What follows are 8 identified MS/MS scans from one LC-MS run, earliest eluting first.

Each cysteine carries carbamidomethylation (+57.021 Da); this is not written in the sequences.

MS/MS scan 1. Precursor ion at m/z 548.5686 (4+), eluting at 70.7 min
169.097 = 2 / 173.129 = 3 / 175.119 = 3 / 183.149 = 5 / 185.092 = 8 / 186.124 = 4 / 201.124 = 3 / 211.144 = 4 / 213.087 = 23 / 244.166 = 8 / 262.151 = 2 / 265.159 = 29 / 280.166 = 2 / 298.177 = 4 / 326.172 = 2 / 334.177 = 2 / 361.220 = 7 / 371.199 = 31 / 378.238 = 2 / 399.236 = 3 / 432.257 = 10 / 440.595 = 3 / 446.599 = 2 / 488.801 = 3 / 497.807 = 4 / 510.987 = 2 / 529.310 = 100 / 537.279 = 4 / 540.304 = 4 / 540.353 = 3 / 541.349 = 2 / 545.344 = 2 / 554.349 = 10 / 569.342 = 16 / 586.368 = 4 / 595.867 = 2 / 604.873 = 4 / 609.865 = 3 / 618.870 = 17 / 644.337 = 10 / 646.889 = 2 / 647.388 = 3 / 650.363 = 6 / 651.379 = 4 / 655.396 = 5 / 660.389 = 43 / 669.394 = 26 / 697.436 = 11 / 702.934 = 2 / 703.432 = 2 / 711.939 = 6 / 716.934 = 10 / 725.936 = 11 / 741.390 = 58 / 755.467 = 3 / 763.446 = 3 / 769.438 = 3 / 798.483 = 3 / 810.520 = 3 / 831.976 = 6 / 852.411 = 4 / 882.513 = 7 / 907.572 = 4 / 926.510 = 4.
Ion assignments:
- y1 +R, 175.119
- y2 +S, 262.151
- y3 +V, 361.220
- y4 +A, 432.257
- y5 +P, 529.310
- y5^2, 265.159
- y6 +D, 644.337
- y7 +P, 741.390
- y7^2, 371.199
- b3 +RLE, 399.236
- b5 +GL, 569.342
- b6 +K, 697.436
- b8 +PL, 907.572
- b9^2 +S, 497.807
- b10^2 +L, 554.349
- b11^2 +E, 618.870
- b12^2 +T, 669.394
- b12^3, 446.599
- b13^2 +L, 725.936
- b15^2 +PD, 831.976
- b9-H2O^2, 488.801
- b10-H2O^2, 545.344
- b11-H2O^2, 609.865
- b12-H2O^2, 660.389
- b13-H2O^2, 716.934
- a5, 541.349
- internal PA, 169.097
- internal LS-CO, 173.129
- internal PL-CO, 183.149
- internal PD-CO, 185.092
- internal LS, 201.124
- internal PL, 211.144
- internal PD, 213.087
- internal PLS-H2O, 280.166
- internal PLS, 298.177
- internal LPD, 326.172
- internal PLSLE, 540.304
Leading candidate: RLEGLKPLSLETLPDPAVSR
Conf.: 99%
Elemental formula: C97H167N27O30; Matched intensity: 83%; Taxon: Cricetulus griseus

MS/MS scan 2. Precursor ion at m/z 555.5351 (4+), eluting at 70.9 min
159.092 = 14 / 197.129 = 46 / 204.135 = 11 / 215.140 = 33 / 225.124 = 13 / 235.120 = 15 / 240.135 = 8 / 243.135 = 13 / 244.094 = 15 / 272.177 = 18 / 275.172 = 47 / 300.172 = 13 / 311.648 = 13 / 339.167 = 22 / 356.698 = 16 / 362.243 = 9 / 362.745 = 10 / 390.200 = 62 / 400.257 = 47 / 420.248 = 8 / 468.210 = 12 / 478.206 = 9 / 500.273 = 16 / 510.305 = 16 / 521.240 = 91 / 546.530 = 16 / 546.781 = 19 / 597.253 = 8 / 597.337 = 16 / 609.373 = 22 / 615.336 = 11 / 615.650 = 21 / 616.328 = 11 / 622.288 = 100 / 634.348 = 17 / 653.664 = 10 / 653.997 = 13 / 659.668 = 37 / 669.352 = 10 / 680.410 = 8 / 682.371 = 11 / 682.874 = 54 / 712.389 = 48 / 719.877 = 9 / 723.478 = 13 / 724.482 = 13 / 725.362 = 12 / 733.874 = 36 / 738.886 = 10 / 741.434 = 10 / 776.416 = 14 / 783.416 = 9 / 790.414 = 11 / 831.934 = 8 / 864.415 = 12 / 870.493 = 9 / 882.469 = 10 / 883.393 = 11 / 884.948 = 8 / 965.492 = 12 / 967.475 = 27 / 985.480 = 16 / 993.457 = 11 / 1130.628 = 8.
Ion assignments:
- y3 +GAK, 275.172
- y4 +D, 390.200
- y5 +M, 521.240
- y6 +T, 622.288
- y6^2, 311.648
- y8 +EL, 864.415
- y9 +E, 993.457
- y13^2, 738.886
- y17^3, 659.668
- b2 +EL, 243.135
- b8, 985.480
- b2-H2O, 225.124
- b3-H2O, 339.167
- b4-H2O, 468.210
- b5-H2O, 597.253
- b8-H2O, 967.475
- b11-H2O^2, 669.352
- b12-H2O^2, 733.874
- b13-H2O^2, 790.414
- a2, 215.140
- internal NE, 244.094
- internal EEKL, 500.273
Leading candidate: ELNEEKLEKLEELTMDGAK
Conf.: 99%
Elemental formula: C94H159N23O36S; Matched intensity: 48%; Taxon: Cricetulus griseus

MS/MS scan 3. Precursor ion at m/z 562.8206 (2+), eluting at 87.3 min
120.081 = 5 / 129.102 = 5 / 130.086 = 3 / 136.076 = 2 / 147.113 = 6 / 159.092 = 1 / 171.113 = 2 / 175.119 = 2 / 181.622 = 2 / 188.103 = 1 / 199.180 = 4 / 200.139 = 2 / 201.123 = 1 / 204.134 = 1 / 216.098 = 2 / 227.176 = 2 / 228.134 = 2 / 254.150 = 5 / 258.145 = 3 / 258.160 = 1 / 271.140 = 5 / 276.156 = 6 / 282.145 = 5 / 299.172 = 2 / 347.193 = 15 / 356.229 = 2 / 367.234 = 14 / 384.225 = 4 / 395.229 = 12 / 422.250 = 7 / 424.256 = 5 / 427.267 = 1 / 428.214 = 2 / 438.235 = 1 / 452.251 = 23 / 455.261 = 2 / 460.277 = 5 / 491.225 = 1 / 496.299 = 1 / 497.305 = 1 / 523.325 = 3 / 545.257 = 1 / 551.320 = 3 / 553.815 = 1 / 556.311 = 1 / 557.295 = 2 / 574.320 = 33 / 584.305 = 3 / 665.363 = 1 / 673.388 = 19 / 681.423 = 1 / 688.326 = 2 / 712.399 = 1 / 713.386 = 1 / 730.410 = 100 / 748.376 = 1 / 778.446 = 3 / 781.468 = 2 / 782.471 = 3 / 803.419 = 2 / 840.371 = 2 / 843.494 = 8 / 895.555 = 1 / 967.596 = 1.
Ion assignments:
- y1 +K, 147.113
- y2 +E, 276.156
- y3 +A, 347.193
- y4 +I, 460.277
- y5 +N, 574.320
- y6 +V, 673.388
- y7 +G, 730.410
- y8 +L, 843.494
- y8^2, 422.250
- b3 +(-17.03)-QGL, 282.145
- b4 +L, 395.229
- b5 +G, 452.251
- b6 +V, 551.320
- b7 +N, 665.363
- b8 +I, 778.446
- y1-H2O, 129.102
- y1-NH3, 130.086
- y2-H2O, 258.145
- y5-H2O, 556.311
- y5-NH3, 557.295
- y7-H2O, 712.399
- y7-NH3, 713.386
- a3, 254.150
- a4, 367.234
- a5, 424.256
- a6, 523.325
- precursor-H2O^2, 553.815
- internal GL, 171.113
- internal LL-CO, 199.180
- internal NI-CO, 200.139
- internal LL, 227.176
- internal NI, 228.134
- internal GVN, 271.140
- internal NIA, 299.172
- internal LGVN, 384.225
- internal NIAE, 428.214
Leading candidate: (-17.03)-QGLLGVNIAEK
Conf.: 99%
Elemental formula: C50H85N13O16; Matched intensity: 87%; Taxon: Cricetulus griseus

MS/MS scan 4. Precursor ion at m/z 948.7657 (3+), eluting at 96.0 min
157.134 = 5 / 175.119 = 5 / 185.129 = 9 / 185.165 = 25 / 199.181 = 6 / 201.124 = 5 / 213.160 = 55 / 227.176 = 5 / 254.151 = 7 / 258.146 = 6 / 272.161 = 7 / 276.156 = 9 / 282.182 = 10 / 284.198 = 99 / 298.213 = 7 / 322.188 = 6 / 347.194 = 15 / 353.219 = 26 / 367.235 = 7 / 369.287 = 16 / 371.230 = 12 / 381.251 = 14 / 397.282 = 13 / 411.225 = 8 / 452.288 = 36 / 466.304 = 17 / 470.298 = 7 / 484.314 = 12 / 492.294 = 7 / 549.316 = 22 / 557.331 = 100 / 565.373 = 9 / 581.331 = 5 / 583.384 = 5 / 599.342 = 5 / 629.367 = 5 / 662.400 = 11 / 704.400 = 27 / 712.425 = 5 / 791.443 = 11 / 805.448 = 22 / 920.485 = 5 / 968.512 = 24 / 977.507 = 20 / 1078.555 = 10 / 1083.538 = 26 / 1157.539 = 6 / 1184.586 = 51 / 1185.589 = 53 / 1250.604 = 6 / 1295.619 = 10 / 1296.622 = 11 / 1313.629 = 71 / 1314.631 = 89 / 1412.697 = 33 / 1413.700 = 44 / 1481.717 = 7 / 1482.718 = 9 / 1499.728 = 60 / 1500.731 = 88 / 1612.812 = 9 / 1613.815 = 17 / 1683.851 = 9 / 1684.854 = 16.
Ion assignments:
- y1 +R, 175.119
- y2 +F, 322.188
- y4 +GL, 492.294
- y5 +G, 549.316
- y6 +L, 662.400
- y7 +E, 791.443
- y8 +E, 920.485
- y9 +G, 977.507
- y10 +T, 1078.555
- y12 +GD, 1250.604
- b2 +LI, 227.176
- b6-H2O, 629.367
- a2, 199.181
Leading candidate: LIYGTVTEDNEDEDGDTGEELGGLFR
Conf.: 90%
Elemental formula: C120H182N30O50; Matched intensity: 9%; Taxon: Cricetulus griseus

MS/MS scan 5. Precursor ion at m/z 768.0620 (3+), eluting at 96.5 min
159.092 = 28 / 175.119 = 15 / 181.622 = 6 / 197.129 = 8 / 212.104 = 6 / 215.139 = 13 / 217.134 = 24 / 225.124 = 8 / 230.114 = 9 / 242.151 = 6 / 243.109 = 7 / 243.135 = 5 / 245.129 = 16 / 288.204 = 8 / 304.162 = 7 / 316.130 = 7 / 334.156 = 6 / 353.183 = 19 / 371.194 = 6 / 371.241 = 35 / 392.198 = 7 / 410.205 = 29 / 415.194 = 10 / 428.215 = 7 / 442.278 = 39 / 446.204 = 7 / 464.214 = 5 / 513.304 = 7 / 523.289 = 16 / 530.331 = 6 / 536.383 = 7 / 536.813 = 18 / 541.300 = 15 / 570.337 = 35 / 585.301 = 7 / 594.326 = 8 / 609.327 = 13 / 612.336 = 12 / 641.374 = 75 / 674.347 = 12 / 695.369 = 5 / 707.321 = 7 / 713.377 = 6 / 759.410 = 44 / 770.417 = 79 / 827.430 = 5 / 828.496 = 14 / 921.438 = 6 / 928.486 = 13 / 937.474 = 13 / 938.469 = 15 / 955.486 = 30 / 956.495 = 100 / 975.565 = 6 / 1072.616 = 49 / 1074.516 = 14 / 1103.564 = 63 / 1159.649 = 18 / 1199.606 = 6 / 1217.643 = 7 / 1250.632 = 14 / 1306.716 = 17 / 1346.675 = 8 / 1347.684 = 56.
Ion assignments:
- y1 +R, 175.119
- y3 +PV, 371.241
- y4 +A, 442.278
- y5 +Q, 570.337
- y6 +A, 641.374
- y7 +E, 770.417
- y8 +W, 956.495
- y9 +F, 1103.564
- y10 +F, 1250.632
- y11 +P, 1347.684
- y11^2, 674.347
- b2 +EL, 243.135
- b3 +Q, 371.194
- b4 +G, 428.215
- b5 +L, 541.300
- b6 +A, 612.336
- b8 +TN, 827.430
- b9 +Q, 955.486
- b11 +PF, 1199.606
- b12 +F, 1346.675
- b2-H2O, 225.124
- b3-H2O, 353.183
- b4-H2O, 410.205
- b5-H2O, 523.289
- b6-H2O, 594.326
- b7-H2O, 695.369
- b9-H2O, 937.474
- a2, 215.139
- a5, 513.304
- internal PV, 197.129
- internal PF-CO, 217.134
- internal LQ, 242.151
- internal NQ, 243.109
- internal PF, 245.129
- internal WE, 316.130
- internal FW, 334.156
- internal PFF, 392.198
- internal ATNQ, 415.194
- internal PFFWE, 707.321
- immonium W, 159.092
- b9-H2O iso1, 938.469
Leading candidate: ELQGLATNQPFFWEAQAPVR
Conf.: 99%
Elemental formula: C106H156N28O30; Matched intensity: 75%
Likely also present: QTFSPFGQILEIR, charge 2, m/z 768.42; its peaks: b2 230.114, y2 288.204, b4 464.214, y4 530.331, y7 828.496, y8 975.565, y9 1072.616, y10 1159.649, y11 1306.716

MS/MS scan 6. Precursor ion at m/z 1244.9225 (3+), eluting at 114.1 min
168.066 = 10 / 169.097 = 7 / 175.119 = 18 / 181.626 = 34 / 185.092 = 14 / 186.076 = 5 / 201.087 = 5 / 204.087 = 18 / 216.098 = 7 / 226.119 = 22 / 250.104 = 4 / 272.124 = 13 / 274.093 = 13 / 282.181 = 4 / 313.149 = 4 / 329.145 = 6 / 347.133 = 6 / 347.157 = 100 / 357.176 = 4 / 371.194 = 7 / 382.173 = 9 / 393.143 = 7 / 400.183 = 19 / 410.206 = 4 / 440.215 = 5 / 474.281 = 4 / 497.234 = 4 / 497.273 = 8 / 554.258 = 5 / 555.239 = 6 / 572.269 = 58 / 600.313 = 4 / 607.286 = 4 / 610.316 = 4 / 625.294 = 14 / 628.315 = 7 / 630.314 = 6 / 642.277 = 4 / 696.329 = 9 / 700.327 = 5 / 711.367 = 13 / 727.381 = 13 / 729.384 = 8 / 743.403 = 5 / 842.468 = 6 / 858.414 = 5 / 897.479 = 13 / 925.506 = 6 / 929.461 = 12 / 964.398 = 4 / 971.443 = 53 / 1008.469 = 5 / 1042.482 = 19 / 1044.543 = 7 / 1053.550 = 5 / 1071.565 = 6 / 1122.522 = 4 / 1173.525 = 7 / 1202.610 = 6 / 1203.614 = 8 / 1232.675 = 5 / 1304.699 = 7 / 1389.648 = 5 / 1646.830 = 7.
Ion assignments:
- y3 +SGS, 250.104
- y4 +P, 347.157
- y6 +PQ, 572.269
- y7 +Q, 700.327
- y10 +PSS, 971.443
- y11 +A, 1042.482
- y12 +M, 1173.525
- b2 +AE, 201.087
- b3 +A, 272.124
- b4 +V, 371.194
- b7 +ATS, 630.314
- b8 +V, 729.384
- b9 +L, 842.468
- b11 +TQ, 1071.565
- b12 +M, 1202.610
- y4-H2O, 329.145
- y6-H2O, 554.258
- y6-NH3, 555.239
- b8-H2O, 711.367
- b10-H2O, 925.506
- b11-H2O, 1053.550
- internal PA, 169.097
- internal PS, 185.092
- internal QS, 216.098
- internal QP, 226.119
- internal PAL, 282.181
- internal SQP, 313.149
- internal PSSQ, 400.183
- internal PQPS, 410.206
- internal PSSQP, 497.234
- internal PALSQ, 497.273
- internal PSSQPQ, 625.294
- internal PALSQM, 628.315
- b12 iso1, 1203.614
Leading candidate: AEAVATSVLTQMADQSTEPALSQMVMAPSSQPQPSGS
Conf.: 90%
Elemental formula: C154H254N42O59S3; Matched intensity: 65%; Taxon: Cricetulus griseus

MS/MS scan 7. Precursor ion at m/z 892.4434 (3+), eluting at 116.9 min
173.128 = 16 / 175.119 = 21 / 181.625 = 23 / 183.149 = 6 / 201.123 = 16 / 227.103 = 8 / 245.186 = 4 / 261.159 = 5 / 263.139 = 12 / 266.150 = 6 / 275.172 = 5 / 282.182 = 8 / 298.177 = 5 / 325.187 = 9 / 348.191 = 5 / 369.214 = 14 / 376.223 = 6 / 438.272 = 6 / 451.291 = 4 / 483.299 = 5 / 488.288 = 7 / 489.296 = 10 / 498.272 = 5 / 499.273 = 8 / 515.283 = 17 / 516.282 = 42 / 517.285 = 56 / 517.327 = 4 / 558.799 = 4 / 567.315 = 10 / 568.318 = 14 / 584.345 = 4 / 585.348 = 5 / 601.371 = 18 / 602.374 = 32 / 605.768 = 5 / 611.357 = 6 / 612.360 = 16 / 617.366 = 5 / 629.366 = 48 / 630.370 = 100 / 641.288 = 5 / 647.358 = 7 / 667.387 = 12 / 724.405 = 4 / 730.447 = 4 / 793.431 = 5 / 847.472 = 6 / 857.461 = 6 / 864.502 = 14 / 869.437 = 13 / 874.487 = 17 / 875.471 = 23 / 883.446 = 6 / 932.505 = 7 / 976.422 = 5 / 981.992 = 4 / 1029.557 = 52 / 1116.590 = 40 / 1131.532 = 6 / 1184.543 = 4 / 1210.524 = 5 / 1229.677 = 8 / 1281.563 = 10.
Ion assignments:
- y2 +QK, 275.172
- y5 +QTI, 617.366
- y6 +I, 730.447
- y8 +SD, 932.505
- y9 +P, 1029.557
- y9^2, 515.283
- y10 +S, 1116.590
- y10^2, 558.799
- y11 +L, 1229.677
- b2 +TV, 201.123
- b3-H2O, 282.182
- b9-H2O, 976.422
- b11-H2O, 1210.524
- b12-H2O, 1281.563
- a2, 173.128
- internal LSP, 298.177
- internal FLS, 348.191
Leading candidate: TVVDESESFFSAFLSPSDIQTIQK
Conf.: 90%
Elemental formula: C120H183N27O42; Matched intensity: 25%; Taxon: Cricetulus griseus

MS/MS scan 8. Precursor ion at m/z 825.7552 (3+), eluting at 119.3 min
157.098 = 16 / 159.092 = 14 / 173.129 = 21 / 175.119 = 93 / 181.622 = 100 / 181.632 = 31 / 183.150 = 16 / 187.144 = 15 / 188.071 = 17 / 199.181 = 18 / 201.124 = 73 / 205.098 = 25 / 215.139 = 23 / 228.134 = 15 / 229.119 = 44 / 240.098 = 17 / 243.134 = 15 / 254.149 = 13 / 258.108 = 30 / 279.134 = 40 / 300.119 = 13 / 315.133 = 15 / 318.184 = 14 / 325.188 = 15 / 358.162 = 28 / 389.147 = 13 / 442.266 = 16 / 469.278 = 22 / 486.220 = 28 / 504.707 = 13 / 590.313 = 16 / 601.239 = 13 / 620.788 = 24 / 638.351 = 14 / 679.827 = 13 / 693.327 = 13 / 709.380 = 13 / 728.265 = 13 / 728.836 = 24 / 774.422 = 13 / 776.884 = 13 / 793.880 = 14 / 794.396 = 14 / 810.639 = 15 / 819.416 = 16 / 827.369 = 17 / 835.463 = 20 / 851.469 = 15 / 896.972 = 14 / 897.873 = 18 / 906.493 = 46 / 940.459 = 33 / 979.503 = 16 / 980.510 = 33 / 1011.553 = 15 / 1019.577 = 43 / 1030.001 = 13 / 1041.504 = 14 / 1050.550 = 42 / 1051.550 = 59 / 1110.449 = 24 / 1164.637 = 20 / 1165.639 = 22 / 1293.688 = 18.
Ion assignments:
- y3^2 +LIK, 187.144
- y7, 835.463
- y8 +A, 906.493
- y9 +L, 1019.577
- b3 +DAQ, 315.133
- b7, 827.369
- b8 +L, 940.459
- b9 +T, 1041.504
- b12^2 +SEQ, 693.327
- b13^2 +A, 728.836
- b11-NH3^2, 620.788
Leading candidate: DAQHLDFLTSEQALADFAELIK
Conf.: 90%
Elemental formula: C111H171N27O37; Matched intensity: 17%
Likely also present: DIEQIAEFLEQSVK, charge 2, m/z 824.93; its peaks: b2 229.119, b3 358.162, b4 486.220, y5 590.313, y9 1050.550

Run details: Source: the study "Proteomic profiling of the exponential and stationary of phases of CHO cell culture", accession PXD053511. The sample was taken from Cricetulus griseus. Sample details: strain: CHO-K1GS (non-antibody producing); material: cell pellet; medium: CD FortiCHO with 4 mM L-glutamine; treatment: cycloheximide before harvest; dose: 100 µg/ml for 5 min; time: 96 h (exponential phase). The proteins had been digested by trypsin. Mass spectrometer Orbitrap Eclipse, fragmentation HCD.